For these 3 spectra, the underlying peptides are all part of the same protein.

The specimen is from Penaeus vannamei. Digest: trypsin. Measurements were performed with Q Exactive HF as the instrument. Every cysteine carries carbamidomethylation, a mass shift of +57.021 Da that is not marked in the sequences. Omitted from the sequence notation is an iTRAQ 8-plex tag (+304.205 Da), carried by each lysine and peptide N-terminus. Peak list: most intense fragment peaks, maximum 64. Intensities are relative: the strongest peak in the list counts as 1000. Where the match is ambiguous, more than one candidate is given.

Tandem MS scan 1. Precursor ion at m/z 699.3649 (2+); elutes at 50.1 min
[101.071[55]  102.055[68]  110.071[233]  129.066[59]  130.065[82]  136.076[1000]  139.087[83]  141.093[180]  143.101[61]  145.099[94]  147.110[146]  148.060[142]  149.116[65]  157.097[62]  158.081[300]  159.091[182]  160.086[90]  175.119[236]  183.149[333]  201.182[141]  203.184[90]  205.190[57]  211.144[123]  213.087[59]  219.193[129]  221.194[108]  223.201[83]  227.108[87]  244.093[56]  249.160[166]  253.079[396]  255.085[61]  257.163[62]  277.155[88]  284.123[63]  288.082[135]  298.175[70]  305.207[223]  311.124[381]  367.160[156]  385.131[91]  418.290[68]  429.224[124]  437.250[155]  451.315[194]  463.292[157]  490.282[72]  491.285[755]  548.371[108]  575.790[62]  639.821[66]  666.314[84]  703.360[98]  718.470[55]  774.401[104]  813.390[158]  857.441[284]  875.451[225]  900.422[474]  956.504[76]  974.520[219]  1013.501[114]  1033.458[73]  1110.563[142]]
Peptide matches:
  WPDATVIYE (confidence 99%)
Fragment ions: y1 +E 148.060; y2 +Y 311.124; b1 +W 491.285; b3 +PD 703.360; b4 +A 774.401; b5 +T 875.451; b6 +V 974.520; b5-H2O 857.441; b6-H2O 956.504; a1 463.292; internal PDA 284.123; immonium E 102.055; immonium Y 136.076; immonium W 159.091

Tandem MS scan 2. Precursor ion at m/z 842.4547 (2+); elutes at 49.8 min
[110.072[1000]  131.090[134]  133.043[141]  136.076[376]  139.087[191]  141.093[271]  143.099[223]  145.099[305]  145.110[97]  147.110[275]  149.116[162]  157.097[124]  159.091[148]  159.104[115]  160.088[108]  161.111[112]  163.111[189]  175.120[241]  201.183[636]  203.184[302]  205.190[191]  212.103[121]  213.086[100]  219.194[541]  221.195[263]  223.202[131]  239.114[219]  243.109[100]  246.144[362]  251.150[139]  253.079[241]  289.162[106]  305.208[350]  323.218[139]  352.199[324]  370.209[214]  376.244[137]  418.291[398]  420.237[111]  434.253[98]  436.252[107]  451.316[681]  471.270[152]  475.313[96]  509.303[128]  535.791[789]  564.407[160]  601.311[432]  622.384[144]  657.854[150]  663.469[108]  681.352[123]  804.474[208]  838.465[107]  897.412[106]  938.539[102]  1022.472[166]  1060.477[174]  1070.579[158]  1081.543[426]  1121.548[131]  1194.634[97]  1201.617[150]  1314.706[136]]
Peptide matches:
  IGTVEHEMLHTL (confidence 99%)
Fragment ions: y3 +HTL 370.209; b1 +I 418.291; b2 +G 475.313; b5 +TVE 804.474; b6^2+ +H 471.270; b7 +E 1070.579; b7^2+ 535.791; b8 +M 1201.617; b8^2+ 601.311; b9 +L 1314.706; b9^2+ 657.854; y3-H2O 352.199; immonium H 110.072

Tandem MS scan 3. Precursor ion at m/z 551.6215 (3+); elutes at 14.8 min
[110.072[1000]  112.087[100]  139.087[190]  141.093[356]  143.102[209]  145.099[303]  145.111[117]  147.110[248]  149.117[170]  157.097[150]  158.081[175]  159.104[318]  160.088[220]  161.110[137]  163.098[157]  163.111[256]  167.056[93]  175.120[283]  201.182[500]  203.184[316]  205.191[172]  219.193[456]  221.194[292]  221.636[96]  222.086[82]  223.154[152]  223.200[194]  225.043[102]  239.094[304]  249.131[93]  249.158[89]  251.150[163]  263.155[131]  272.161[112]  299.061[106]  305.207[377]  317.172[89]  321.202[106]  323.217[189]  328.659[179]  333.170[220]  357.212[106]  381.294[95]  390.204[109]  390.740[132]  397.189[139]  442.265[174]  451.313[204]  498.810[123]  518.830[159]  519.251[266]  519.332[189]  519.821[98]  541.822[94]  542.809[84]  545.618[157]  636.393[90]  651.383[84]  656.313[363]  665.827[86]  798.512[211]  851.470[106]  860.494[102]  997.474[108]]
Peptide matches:
  HTLGFHHEQSR (confidence 99%)
Fragment ions: y1 +R 175.120; y3 +QS 390.204; y4 +E 519.251; y5 +H 656.313; y5^2+ 328.659; y6^2+ +H 397.189; y8 +GF 997.474; b1 +H 442.265; b1^2+ 221.636; b2^2+ +T 272.161; b4^2+ +LG 357.212; b5 +F 860.494; b2-H2O^2+ 263.155; precursor-H2O^3+ 545.618; immonium H 110.072; immonium R-NH3 112.087

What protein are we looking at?
Metalloendopeptidase (C7M84_007955, A0A423TAW0).

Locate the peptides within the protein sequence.
WPDATVIYE (19-27), IGTVEHEMLHTL (100-111), HTLGFHHEQSR (109-119).

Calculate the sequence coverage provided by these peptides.
14% (29 of 210 residues).